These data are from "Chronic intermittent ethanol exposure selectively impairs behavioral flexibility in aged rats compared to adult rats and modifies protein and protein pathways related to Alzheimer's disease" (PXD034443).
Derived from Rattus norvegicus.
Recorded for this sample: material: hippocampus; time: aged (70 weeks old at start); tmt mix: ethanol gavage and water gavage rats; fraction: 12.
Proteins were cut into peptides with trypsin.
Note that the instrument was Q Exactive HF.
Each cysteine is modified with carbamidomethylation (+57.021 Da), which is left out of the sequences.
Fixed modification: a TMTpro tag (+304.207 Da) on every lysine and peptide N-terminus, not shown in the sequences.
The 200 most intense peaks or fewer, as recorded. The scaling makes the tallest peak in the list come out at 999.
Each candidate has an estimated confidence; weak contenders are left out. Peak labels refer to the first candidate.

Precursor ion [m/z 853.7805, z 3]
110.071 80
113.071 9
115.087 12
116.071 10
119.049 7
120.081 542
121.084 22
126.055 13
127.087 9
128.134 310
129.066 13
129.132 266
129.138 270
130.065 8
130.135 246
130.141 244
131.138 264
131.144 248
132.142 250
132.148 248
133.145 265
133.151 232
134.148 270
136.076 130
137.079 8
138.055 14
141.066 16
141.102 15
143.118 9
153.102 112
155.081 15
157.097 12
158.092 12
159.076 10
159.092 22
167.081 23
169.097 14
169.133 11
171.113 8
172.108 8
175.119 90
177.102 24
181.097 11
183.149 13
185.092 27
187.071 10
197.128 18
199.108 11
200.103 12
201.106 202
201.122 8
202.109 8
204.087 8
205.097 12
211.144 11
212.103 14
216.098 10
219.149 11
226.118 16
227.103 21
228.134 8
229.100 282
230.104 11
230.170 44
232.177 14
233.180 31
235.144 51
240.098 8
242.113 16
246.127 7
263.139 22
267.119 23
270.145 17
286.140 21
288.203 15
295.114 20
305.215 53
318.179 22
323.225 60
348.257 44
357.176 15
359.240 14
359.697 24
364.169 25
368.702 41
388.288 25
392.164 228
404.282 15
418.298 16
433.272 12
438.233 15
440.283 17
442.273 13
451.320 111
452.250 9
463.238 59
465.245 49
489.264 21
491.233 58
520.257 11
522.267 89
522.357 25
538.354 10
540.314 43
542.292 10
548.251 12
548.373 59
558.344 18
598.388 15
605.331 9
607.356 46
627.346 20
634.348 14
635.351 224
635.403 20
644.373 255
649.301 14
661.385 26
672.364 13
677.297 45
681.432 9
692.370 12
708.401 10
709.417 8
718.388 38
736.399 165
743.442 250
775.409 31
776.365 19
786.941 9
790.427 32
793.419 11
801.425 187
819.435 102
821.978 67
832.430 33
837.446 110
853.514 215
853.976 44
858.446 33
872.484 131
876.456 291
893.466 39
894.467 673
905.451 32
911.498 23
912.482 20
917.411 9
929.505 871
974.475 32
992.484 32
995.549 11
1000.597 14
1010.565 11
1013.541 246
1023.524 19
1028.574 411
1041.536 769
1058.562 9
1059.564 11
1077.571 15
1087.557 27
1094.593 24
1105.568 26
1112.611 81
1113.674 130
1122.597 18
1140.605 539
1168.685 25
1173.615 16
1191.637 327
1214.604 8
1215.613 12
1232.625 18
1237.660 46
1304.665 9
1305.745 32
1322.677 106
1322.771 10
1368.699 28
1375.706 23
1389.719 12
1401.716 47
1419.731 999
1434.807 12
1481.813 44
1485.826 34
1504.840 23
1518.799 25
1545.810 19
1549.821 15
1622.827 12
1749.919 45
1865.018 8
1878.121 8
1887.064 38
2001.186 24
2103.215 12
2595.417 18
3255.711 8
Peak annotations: 175.119 (y1), 288.203 (y2), 359.240 (y3), 644.373 (y6), 743.442 (y7), 872.484 (y8), 929.505 (y9), 1028.574 (y10), 1191.637 (y11), 1322.677 (y12), 1419.731 (y13), 1518.799 (y14), 465.245 (b1), 522.267 (b2), 635.351 (b3), 736.399 (b4), 837.446 (b5), 894.467 (b6), 1041.536 (b7), 1140.605 (b8), 1237.660 (b9), 1368.699 (b10), 158.092 (y1-NH3), 442.273 (y4-H2O), 540.314 (y5-NH3), 627.346 (y6-NH3), 911.498 (y9-H2O), 1010.565 (y10-H2O), 1304.665 (y12-H2O), 1401.716 (y13-H2O), 718.388 (b4-H2O), 819.435 (b5-H2O), 876.456 (b6-H2O), 1023.524 (b7-H2O), 1122.597 (b8-H2O), 607.356 (a3), 708.401 (a4), 1013.541 (a7), 1112.611 (a8), 141.066 (int(TG-H2O)), 143.118 (int(GL-CO)), 157.097 (int(VG)), 159.076 (int(TG)), 167.081 (int(SP-H2O)), 169.133 (int(VP-CO)), 171.113 (int(GL)), 177.102 (int(GF-CO)), 181.097 (int(PT-H2O)), 185.092 (int(SP)), 187.071 (int(GE)), 197.128 (int(VP)), 199.108 (int(PT)), 201.106 (int(PM-CO)), 205.097 (int(GF)), 229.100 (int(PM)), 235.144 (int(YV-CO)), 263.139 (int(YV)), 270.145 (int(PTA)), 286.140 (int(VGE)), 357.176 (int(SPTA)), 392.164 (int(PMY)), 491.233 (int(VPMY)), 548.251 (int(PMYVG)), 677.297 (int(PMYVGE)), 120.081 (Imm-F), 136.076 (Imm-Y), 305.215 (intact tag), 128.134 (tag reporter), 129.132 (tag reporter), 129.138 (tag reporter), 130.135 (tag reporter), 130.141 (tag reporter), 131.138 (tag reporter), 131.144 (tag reporter), 132.142 (tag reporter), 132.148 (tag reporter), 133.145 (tag reporter), 133.151 (tag reporter), 134.148 (tag reporter), 121.084 (Imm-F iso1), 137.079 (Imm-Y iso1), 202.109 (int(PM-CO) iso1), 230.104 (int(PM) iso1)
Best candidate: CGLTTGFVPMYVGEVSPTALR [confident, 99%]
PTMs: only the fixed ones; Monoisotopic mass: 2558.3198 Da; Error: -0.0 ppm; Explained intensity: 80%; Cleavages seen: 18 of 20; Order not fixed by the main ion series: S16-T18